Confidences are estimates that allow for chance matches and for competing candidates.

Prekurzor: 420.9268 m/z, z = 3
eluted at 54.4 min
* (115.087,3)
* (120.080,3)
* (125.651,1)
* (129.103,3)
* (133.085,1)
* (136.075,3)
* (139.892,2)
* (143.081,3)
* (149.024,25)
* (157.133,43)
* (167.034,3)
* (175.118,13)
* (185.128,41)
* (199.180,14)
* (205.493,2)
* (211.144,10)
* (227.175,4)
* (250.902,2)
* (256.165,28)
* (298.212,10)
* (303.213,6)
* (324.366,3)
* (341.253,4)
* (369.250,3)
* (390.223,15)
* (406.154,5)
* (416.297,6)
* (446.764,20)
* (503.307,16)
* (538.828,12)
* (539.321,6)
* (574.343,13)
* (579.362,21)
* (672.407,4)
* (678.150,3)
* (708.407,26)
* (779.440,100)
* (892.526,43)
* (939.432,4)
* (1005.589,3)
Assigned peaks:
y1 +R: 175.12
y2 +K: 303.21
y3 +L: 416.30
y4 +Y: 579.36
y5 +E: 708.41
y6 +A: 779.44
y6²⁺: 390.22
y7 +I: 892.53
y7²⁺: 446.76
y8²⁺ +L: 503.31
y9²⁺ +A: 538.83
y10²⁺ +A: 574.34
b2 +IA: 185.13
b3 +A: 256.17
b4 +L: 369.25
a2: 157.13
a4: 341.25
int(AA-CO): 115.09
int(AA): 143.08
int(LI-CO): 199.18
int(LI): 227.18
int(ALI): 298.21
immonium Y: 136.08
Top hit: IAALIAEYLKR
Posterior probability: 0.99
Other contenders: none found
Precursor error: -1.3 ppm
Bonds covered: 10 of 10
From protein: Dedicator of cytokinesis protein 10 (DOCK10, Q96BY6)
Organism: Homo sapiens
Order not shown by the fragments: none

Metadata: Derived from Homo sapiens. Fragmentation by HCD.